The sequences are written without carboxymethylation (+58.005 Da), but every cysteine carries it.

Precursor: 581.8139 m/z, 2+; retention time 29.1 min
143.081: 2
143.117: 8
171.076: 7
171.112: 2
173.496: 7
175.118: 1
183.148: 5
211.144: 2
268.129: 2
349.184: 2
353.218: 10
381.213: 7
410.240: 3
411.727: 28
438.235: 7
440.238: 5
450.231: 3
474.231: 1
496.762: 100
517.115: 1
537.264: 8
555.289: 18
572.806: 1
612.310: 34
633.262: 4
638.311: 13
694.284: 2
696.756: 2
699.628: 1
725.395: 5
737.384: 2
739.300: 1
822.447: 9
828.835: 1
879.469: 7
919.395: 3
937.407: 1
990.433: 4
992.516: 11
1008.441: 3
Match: GP(+15.99)IGPIGPPGER, 0.75
Observed mass: 1161.613 Da
Annotation:
175.118	y1+ +R
555.289	y5+
612.310	y6+ +G
725.395	y7+ +I
822.447	y8+ +P
411.727	y8++
879.469	y9+ +G
440.238	y9++
171.076	b2+ +GP(+15.99)
438.235	b5+ +IGP
143.081	a2+
410.240	a5+
572.806	precursor-H2O++
381.213	internal P(+15.99)IGP

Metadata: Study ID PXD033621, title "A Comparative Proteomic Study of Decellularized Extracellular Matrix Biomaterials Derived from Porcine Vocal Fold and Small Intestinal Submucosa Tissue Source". Taxon: Sus scrofa. Sample details: material: small intestinal submucosa; treatment: decellularized (commercial). Enzymatic digestion was performed using trypsin. Instrument used: Orbitrap Fusion.